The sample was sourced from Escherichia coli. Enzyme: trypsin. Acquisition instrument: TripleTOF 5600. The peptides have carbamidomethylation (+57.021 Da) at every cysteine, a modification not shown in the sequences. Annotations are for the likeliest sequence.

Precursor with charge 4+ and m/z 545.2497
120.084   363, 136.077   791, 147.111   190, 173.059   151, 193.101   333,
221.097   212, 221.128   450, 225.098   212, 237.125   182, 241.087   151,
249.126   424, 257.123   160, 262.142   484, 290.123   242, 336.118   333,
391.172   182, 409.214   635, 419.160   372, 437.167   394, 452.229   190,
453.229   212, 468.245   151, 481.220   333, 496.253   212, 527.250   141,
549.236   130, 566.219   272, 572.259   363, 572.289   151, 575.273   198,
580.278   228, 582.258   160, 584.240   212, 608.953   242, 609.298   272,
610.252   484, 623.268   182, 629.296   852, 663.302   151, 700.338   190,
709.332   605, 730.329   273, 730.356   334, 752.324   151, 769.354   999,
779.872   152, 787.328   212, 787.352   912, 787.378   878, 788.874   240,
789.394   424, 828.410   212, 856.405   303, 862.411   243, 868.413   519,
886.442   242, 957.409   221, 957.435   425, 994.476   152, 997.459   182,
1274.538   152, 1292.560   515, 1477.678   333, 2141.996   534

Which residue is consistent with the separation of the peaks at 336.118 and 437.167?
The difference is 101.049, which corresponds to threonine (T), residue mass 101.048.

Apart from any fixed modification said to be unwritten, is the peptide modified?
Modifications to report: none.

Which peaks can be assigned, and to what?
y1+ +K 147.111
y2+ +D 262.142
y3+ +F 409.214
y5+ +GY 629.296
y6+ +T 730.329
y7+ +G 787.352
y8+ +V 886.442
y10++ +QE 572.259
b2+ +DG 173.059
b3+ +Y 336.118
b4+ +T 437.167
b5+ +F 584.240
b10++ 582.258
b11+ +E 1292.560
y7-H2O+ 769.354
y8-H2O+ 868.413
y9-H2O+ 997.459
y13-H2O+ 1477.678
y14-H2O++ 788.874
y15-H2O++ 862.411
y17-H2O++ 994.476
b4-H2O+ 419.160
b5-H2O+ 566.219
b7-H2O+ 752.324
b11-H2O+ 1274.538
int(TF-CO) 221.128
int(SH) 225.098
int(TF) 249.126
int(QQ) 257.123
int(VSHQ) 452.229
int(SHQQ) 481.220
imm F 120.084
imm Y 136.077

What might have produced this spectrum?
DGYTFVSHQQEVGTGYFDK
Posterior probability: 0.99

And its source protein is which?
Isocitrate lyase (aceA, P0A9G6), residues 392 to 410.

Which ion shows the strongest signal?
The peak at m/z 769.354 belongs to y7-H2O+, i.e. the last 7 residues (GTGYFDK), charge 1+ after loss of water.

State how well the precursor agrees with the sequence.
Calculation gives m/z 545.2498, hence an error of -0.2 ppm.